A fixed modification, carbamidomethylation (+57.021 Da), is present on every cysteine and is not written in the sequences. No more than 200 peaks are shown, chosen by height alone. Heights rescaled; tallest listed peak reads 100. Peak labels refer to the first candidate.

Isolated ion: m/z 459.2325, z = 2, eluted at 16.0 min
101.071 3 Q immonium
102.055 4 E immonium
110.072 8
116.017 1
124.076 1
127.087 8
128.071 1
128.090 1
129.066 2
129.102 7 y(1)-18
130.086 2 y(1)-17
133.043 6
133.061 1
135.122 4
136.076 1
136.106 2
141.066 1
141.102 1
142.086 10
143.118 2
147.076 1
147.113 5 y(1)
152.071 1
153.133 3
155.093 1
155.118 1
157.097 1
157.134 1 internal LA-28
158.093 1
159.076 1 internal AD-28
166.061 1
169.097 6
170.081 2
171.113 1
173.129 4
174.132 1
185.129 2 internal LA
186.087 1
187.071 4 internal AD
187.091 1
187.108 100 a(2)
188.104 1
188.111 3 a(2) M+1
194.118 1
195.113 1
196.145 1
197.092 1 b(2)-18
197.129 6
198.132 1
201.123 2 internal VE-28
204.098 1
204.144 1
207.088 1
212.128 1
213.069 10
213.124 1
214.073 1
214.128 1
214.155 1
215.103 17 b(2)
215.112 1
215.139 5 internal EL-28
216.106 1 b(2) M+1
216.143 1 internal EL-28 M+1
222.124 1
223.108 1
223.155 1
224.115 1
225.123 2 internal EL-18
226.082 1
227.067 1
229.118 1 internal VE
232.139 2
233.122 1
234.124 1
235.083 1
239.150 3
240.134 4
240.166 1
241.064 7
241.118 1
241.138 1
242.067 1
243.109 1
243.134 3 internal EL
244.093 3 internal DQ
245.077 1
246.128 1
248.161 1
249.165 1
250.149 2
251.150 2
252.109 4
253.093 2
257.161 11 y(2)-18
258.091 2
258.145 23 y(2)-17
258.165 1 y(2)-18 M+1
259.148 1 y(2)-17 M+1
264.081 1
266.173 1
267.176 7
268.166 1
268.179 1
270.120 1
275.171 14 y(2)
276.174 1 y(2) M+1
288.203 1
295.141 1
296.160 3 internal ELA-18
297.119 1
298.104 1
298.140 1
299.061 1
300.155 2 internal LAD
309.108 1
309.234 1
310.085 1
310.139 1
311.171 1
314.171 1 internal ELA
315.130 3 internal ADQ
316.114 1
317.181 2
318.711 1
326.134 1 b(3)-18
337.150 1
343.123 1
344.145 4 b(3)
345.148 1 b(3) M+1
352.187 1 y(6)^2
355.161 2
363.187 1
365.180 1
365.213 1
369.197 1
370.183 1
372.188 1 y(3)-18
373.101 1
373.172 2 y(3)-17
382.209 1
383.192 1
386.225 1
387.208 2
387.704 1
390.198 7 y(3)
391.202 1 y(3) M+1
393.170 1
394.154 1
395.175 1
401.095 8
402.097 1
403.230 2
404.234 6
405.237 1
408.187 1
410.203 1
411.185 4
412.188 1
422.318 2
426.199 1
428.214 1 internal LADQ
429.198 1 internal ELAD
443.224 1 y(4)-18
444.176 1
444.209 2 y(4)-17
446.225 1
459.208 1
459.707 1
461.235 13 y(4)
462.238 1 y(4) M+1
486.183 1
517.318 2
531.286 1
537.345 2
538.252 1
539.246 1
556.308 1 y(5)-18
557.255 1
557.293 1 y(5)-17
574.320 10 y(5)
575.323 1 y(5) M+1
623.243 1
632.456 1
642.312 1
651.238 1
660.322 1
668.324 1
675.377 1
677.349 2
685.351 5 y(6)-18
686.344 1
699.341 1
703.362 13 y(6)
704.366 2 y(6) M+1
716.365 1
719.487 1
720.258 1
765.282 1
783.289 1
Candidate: DVELADQK
ID confidence: almost certain, 99%
Mods: none | Calculated mass: 916.4502 Da | Share of listed intensity explained: 59% | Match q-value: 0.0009 | Protein: Potassium-transporting ATPase alpha chain 2 (Atp12a, Q9Z1W8) | Location: 17-24 | Observed mass: 916.450 Da

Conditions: The sample was taken from Mus musculus. Conditions of this sample: treatment: germ-free. Enzymatic digestion was performed using trypsin. Fragmentation | HCD.